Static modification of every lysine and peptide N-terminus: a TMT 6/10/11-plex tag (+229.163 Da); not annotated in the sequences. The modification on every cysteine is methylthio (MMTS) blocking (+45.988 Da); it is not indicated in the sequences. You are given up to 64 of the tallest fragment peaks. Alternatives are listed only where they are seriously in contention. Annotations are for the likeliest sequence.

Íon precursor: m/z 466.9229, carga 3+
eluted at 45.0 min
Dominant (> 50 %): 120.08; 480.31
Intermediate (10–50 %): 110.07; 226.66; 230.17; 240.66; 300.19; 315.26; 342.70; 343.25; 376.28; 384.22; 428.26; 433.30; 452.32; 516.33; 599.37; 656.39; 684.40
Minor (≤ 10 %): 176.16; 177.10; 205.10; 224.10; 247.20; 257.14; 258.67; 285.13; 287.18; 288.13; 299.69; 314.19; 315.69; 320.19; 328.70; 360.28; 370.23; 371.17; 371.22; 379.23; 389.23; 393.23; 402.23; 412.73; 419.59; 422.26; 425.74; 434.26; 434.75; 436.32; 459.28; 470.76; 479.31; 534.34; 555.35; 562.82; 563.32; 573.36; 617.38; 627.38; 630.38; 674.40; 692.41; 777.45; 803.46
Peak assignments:
- 376.28: y1 +K
- 433.30: y2 +G
- 343.25: b1 +I
- 480.31: b2 +H
- 240.66: b2^2
- 627.38: b3 +F
- 314.19: b3^2
- 684.40: b4 +G
- 342.70: b4^2
- 393.23: b5^2 +T
- 516.33: y3-H3PO4
- 258.67: y3-H3PO4^2
- 617.38: y4-H3PO4
- 674.40: y5-H3PO4
- 384.22: b5-H2O^2
- 434.75: b6-H3PO4^2
- 315.26: a1
- 452.32: a2
- 434.26: precursor-H3PO4^3
- 177.10: internal FG-CO
- 205.10: internal FG
- 257.14: internal HF-CO
- 285.13: internal HF
- 110.07: H immonium
- 120.08: F immonium
- 230.17: intact tag
First choice: IHFGTT[Phospho]GK
ID confidence: fair, 80%
Other candidates: IHFGT[Phospho]TGK - speculative, 20%
The fragments leave the site open.

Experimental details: Sample: Mus musculus. Conditions of this sample: strain: C57BL/6J; material: quadriceps muscle; extract: TiO2 phosphopeptide enrichment (acetyl-lysine flow-through); sex: male; mixed groups: young, aged, aged + Corylin, pooled reference. The peptides come from proteins digested with trypsin. The mass spectrometer was Orbitrap Fusion Lumos.